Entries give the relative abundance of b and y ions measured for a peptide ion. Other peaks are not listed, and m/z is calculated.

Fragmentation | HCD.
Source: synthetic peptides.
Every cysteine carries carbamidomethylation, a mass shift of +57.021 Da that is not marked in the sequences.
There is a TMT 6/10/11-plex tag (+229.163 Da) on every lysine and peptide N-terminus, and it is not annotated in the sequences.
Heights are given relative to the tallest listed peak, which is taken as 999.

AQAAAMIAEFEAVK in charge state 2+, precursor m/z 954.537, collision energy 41
301.207 <579> <b1>
376.276 <809> <y1>
429.266 <759> <b2>
475.344 <270> <y2>
500.303 <589> <b3>
546.381 <340> <y3>
571.340 <759> <b4>
642.377 <999> <b5>
675.424 <130> <y4>
773.418 <699> <b6>
822.492 <120> <y5>
886.502 <280> <b7>
951.535 <60> <y6>
957.539 <140> <b8>
1022.572 <100> <y7>
1086.582 <130> <b9>
1135.656 <40> <y8>
1233.650 <30> <b10>
1266.697 <30> <y9>
1337.734 <20> <y10>
1362.693 <40> <b11>
1433.730 <10> <b12>

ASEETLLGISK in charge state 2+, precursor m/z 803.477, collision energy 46
301.207 <669> <b1>
376.276 <370> <y1>
388.239 <430> <b2>
463.308 <490> <y2>
517.282 <639> <b3>
576.392 <90> <y3>
633.413 <280> <y4>
646.325 <999> <b4>
746.497 <130> <y5>
747.372 <929> <b5>
859.581 <40> <y6>
860.456 <350> <b6>
960.629 <20> <y7>
973.540 <130> <b7>
1030.562 <130> <b8>
1143.646 <20> <b9>

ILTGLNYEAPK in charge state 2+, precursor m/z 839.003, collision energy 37
343.254 <559> <b1>
376.276 <200> <y1>
456.338 <320> <b2>
473.328 <999> <y2>
544.366 <310> <y3>
557.386 <180> <b3>
614.407 <220> <b4>
673.408 <110> <y4>
727.492 <150> <b5>
836.472 <80> <y5>
841.534 <200> <b6>
950.514 <70> <y6>
1004.598 <90> <b7>
1063.599 <20> <y7>
1120.620 <60> <y8>
1133.640 <180> <b8>
1204.677 <110> <b9>
1221.668 <60> <y9>
1334.752 <60> <y10>

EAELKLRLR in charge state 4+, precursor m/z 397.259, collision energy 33
175.119 <340> <y1>
222.656 <10> <y3 2+>
279.198 <40> <y4 2+>
288.203 <190> <y2>
305.554 <20> <y5 3+>
343.248 <929> <y6 3+>
359.213 <310> <b1>
386.262 <170> <y7 3+>
409.941 <470> <y8 3+>
430.250 <539> <b2>
433.611 <250> <b7 3+>
444.304 <10> <y3>
457.827 <40> <y5 2+>
514.369 <30> <y6 2+>
515.321 <380> <b5 2+>
557.388 <30> <y4>
559.292 <999> <b3>
571.863 <80> <b6 2+>
578.890 <20> <y7 2+>
614.409 <140> <y8 2+>
672.377 <60> <b4>

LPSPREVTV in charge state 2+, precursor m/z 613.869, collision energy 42
118.086 <40> <y1>
219.134 <210> <y2>
343.254 <999> <b1>
390.750 <190> <b5 2+>
440.307 <50> <b2>
455.271 <170> <b6 2+>
504.806 <50> <b7 2+>
527.339 <549> <b3>
555.329 <70> <b8 2+>
603.346 <20> <y5>
700.399 <140> <y6>
787.431 <70> <y7>
884.484 <989> <y8>
909.536 <10> <b6>

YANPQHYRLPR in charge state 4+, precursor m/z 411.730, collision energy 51
175.119 <430> <y1>
193.132 <20> <y3 2+>
271.182 <30> <y4 2+>
272.172 <280> <y2>
352.714 <60> <y5 2+>
385.256 <140> <y3>
393.234 <999> <b1>
421.243 <50> <y6 2+>
464.271 <320> <b2>
485.272 <10> <y7 2+>
578.314 <90> <b3>
704.420 <10> <y5>

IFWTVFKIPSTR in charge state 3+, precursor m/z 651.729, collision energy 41
175.119 <719> <y1>
276.167 <100> <y2>
287.171 <20> <y5 2+>
343.254 <999> <b1>
363.199 <60> <y3>
460.251 <839> <y4>
465.800 <60> <y6 2+>
490.323 <719> <b2>
539.335 <140> <y7 2+>
573.336 <280> <y5>
588.869 <100> <y8 2+>
639.393 <220> <y9 2+>
676.402 <370> <b3>
690.926 <669> <b7 2+>
732.432 <240> <y10 2+>
747.468 <180> <b8 2+>
777.450 <450> <b4>
805.966 <509> <y11 2+>
839.510 <20> <b10 2+>
876.518 <340> <b5>
890.034 <120> <b11 2+>
930.593 <180> <y6>
1023.586 <160> <b6>
1077.662 <340> <y7>
1176.730 <220> <y8>
1277.778 <290> <y9>
1463.857 <120> <y10>
1610.926 <60> <y11>

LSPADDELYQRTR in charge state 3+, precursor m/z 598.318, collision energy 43
175.119 <460> <y1>
216.638 <20> <y3 2+>
276.167 <240> <y2>
280.667 <40> <y4 2+>
343.254 <519> <b1>
362.198 <100> <y5 2+>
418.741 <310> <y6 2+>
430.286 <999> <b2>
432.268 <30> <y3>
483.262 <490> <y7 2+>
540.775 <230> <y8 2+>
560.326 <40> <y4>
598.376 <110> <b4>
633.807 <20> <y10 2+>
682.334 <130> <y11 2+>
713.403 <210> <b5>
723.390 <50> <y5>
725.850 <80> <y12 2+>
809.917 <10> <b12 2+>
828.430 <300> <b6>
836.474 <20> <y6>
957.473 <120> <b7>
965.516 <20> <y7>
1070.557 <20> <b8>
1080.543 <10> <y8>

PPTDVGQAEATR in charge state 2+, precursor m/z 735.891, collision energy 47
175.119 <989> <y1>
276.167 <150> <y2>
327.223 <70> <b1>
347.204 <549> <y3>
476.246 <100> <y4>
525.323 <60> <b3>
547.283 <110> <y5>
640.350 <999> <b4>
675.342 <40> <y6>
732.363 <110> <y7>
739.419 <190> <b5>
796.440 <190> <b6>
831.432 <619> <y8>
924.499 <90> <b7>
946.459 <60> <y9>
995.536 <40> <b8>
1047.506 <20> <y10>
1124.578 <20> <b9>
1144.559 <100> <y11>

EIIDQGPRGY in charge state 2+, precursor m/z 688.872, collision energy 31
239.103 <20> <y2>
359.213 <160> <b1>
472.297 <130> <b2>
492.257 <20> <y4>
549.278 <40> <y5>
569.825 <110> <b8 2+>
585.381 <90> <b3>
598.335 <50> <b9 2+>
677.337 <919> <y6>
700.408 <999> <b4>
792.363 <70> <y7>
828.466 <120> <b5>
885.488 <160> <b6>
905.448 <90> <y8>
982.541 <10> <b7>
1018.532 <160> <y9>

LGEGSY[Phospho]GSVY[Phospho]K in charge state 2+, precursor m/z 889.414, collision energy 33
343.254 <839> <b1>
376.276 <639> <y1>
400.276 <330> <b2>
529.318 <999> <b3>
586.340 <240> <b4>
619.305 <350> <y2>
625.259 <20> <y8 2+>
673.372 <180> <b5>
718.374 <130> <y3>
805.406 <150> <y4>
862.427 <350> <y5>
916.401 <140> <b6>
973.423 <60> <b7>
1060.455 <60> <b8>
1105.457 <70> <y6>
1159.523 <120> <b9>
1192.489 <80> <y7>
1249.510 <320> <y8>
1402.553 <90> <b10>
1435.574 <210> <y10>

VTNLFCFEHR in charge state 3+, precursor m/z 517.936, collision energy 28
156.593 <30> <y2 2+>
175.119 <110> <y1>
294.648 <60> <y4 2+>
312.178 <190> <y2>
329.239 <40> <b1>
374.663 <210> <y5 2+>
430.286 <60> <b2>
441.220 <160> <y3>
448.198 <170> <y6 2+>
504.740 <50> <y7 2+>
544.329 <949> <b3>
588.289 <470> <y4>
657.413 <999> <b4>
689.345 <30> <b9 2+>
748.320 <949> <y5>
804.482 <250> <b5>
895.388 <290> <y6>
964.512 <40> <b6>
1240.623 <10> <b8>